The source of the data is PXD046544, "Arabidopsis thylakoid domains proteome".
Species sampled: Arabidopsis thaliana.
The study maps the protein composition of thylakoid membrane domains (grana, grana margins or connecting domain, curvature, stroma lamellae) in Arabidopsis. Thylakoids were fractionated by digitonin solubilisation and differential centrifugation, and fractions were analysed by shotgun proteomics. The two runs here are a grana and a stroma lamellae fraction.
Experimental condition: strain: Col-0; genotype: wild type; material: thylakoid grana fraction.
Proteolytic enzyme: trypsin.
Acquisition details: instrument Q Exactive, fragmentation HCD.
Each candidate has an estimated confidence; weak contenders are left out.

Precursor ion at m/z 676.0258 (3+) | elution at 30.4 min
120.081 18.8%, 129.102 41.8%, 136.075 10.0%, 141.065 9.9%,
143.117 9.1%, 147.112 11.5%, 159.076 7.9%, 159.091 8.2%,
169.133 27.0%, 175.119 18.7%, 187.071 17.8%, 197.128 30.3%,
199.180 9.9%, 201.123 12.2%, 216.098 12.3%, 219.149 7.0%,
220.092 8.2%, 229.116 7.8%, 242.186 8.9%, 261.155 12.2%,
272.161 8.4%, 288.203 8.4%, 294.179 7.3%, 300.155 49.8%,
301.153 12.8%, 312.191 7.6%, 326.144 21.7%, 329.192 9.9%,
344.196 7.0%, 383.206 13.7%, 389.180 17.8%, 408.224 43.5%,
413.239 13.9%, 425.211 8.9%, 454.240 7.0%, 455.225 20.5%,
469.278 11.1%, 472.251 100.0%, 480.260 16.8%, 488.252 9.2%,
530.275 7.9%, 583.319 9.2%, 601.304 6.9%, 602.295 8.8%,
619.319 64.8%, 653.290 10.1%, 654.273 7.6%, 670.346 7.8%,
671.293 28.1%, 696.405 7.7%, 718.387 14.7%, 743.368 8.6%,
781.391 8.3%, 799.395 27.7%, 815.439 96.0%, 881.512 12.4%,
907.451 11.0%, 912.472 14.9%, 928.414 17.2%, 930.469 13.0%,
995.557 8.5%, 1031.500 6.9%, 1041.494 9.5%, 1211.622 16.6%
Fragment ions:
472.25: y4
815.44: y7
619.32: y5
300.16: b3
408.22: y7++
129.10: y1-H2O
197.13: int. PV
169.13: int. PV-CO
326.14: int. PNN
455.23: y4-NH3
120.08: Imm-F
187.07: b2
1211.62: b12
718.39: y6
413.24: b4
383.21: b8-NH3++
930.47: y8
301.15: int. SVN
881.51: b9
216.10: int. NT
201.12: int. DI-CO
261.16: y2
147.11: y1
242.19: int. IK
602.30: y5-NH3
743.37: y14++
995.56: b10
272.16: a3
159.08: a2
670.35: precursor-NH3+++
229.12: int. DI
454.24: y4-H2O
344.20: int. PVF
Peptide: ADIIKPGSVNTDPVFPNNK
Confidence: confident, 99%
Mods: none; Elemental formula: C90H144N24O29; Calculated monoisotopic mass: 2025.0531 Da; Error: +1.2 ppm; Neutral mass: 2025.056 Da